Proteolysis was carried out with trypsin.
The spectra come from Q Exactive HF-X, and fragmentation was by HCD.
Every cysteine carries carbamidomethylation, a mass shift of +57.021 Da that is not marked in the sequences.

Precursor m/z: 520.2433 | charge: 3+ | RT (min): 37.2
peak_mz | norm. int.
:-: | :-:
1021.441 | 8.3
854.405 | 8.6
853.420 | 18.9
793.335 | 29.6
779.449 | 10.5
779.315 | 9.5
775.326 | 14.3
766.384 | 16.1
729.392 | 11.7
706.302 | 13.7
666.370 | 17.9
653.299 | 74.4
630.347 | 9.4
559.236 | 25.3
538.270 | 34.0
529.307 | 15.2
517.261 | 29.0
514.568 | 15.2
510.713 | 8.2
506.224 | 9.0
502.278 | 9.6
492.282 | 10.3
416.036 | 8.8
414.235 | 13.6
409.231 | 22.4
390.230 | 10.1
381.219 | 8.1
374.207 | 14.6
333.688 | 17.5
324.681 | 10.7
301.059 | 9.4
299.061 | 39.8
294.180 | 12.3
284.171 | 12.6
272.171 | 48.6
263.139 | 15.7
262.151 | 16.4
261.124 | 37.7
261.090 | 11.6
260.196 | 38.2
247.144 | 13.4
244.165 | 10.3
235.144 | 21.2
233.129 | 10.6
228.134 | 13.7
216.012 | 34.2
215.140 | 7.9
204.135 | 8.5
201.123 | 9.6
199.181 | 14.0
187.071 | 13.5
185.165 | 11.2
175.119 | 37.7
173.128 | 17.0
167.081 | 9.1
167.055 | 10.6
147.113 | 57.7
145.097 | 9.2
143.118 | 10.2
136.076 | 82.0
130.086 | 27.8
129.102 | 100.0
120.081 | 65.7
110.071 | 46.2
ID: KGEEDFSIDEHPR
Est. probability: 0.99
Formula: C66H99N19O25 | Error: +1.4 ppm | Share of listed intensity explained: 37% | Cleavages seen: 8 of 12
Ion assignments: y5+ = 653.299; immonium F = 120.081; y2+ = 272.171; immonium H = 110.071; y1+ = 175.119; y4-NH3++ = 261.124; y4+ = 538.270; b7+ = 793.335; b5+ = 559.236; y3+ = 409.231; y7+ = 853.420; y6+ = 766.384; prec-NH3+++ = 514.568; b7-H2O+ = 775.326; b6+ = 706.302; b9+ = 1021.441